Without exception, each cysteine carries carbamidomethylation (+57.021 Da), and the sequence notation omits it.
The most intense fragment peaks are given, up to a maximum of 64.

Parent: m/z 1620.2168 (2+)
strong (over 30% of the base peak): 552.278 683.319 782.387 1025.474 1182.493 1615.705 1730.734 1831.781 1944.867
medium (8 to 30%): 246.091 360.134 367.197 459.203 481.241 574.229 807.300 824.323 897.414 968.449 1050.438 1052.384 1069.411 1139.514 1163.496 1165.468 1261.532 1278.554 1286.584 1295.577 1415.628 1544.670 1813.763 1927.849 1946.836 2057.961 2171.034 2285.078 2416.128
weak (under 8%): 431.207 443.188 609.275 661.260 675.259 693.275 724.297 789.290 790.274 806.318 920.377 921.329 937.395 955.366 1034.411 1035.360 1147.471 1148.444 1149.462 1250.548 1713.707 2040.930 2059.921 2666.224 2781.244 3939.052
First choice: MNNVDSYMNLILTDAEEFNGADVMANYGK, probability 99%
PTMs: none; Elemental formula: C138H211N35O49S3; Calculated mass: 3238.4257 Da; Error: -2.1 ppm; Share of listed intensity explained: 85%; Bonds covered: 25 of 28; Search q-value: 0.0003; Organism: Nitrososphaera viennensis; Precursor neutral mass: 3238.419 Da
Peak labels: y3 at 367.20; y4 at 481.24; y5 at 552.28; y6 at 683.32; y7 at 782.39; y8 at 897.41; y9 at 968.45; y10 at 1025.47; y11 at 1139.51; y12 at 1286.58; y13 at 1415.63; y14 at 1544.67; y15 at 1615.71; y16 at 1730.73; y17 at 1831.78; y18 at 1944.87; y19 at 2057.96; y20 at 2171.03; y21 at 2285.08; y22 at 2416.13; y24 at 2666.22; y25 at 2781.24; b2 at 246.09; b3 at 360.13; b4 at 459.20; b5 at 574.23; b6 at 661.26; b7 at 824.32; b8 at 955.37; b9 at 1069.41; b10 at 1182.49; b11 at 1295.58; y16-NH3 at 1713.71; y17-H2O at 1813.76; y18-NH3 at 1927.85; y19-NH3 at 2040.93; b7-H2O at 806.32; b7-NH3 at 807.30; b9-NH3 at 1052.38; b10-NH3 at 1165.47; b11-NH3 at 1278.55; a4 at 431.21; internal NNVD at 443.19

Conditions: This sample is of Nitrososphaera viennensis EN76 origin. Sample details: strain: EN76; material: cells; treatment: copper limitation (TETA chelator); time: 13 days; extract: TRIzol protein extract. Digestion enzyme: trypsin. Source instrument: Q Exactive Plus. The peak lists were processed by MaxQuant, which moves fragments of known charge to their 1+ m/z.